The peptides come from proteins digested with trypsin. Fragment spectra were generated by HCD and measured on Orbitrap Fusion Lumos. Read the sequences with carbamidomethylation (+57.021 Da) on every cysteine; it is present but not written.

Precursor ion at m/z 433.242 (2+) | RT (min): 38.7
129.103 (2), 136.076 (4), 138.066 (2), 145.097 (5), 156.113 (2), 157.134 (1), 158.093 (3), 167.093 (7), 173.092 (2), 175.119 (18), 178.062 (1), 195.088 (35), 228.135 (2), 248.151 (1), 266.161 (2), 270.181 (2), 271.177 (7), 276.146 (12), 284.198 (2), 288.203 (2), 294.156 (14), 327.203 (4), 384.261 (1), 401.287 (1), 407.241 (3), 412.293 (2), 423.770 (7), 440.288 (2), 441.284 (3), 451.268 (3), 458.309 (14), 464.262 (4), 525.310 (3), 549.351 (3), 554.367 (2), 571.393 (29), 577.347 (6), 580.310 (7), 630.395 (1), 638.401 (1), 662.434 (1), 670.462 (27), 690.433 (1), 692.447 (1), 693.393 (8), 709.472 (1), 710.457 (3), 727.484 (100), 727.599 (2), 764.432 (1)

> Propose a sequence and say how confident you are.
TAIEYLR
Posterior probability: 99%

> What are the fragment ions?
y1 175.119 | y5 693.393 | y4 580.310 | y2-NH3 271.177 | a2 145.097 | imm(Y) 136.076 | y3 451.268 | y1-NH3 158.093 | b2 173.092 | y2 288.203 | y6 764.432

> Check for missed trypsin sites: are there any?
It has none.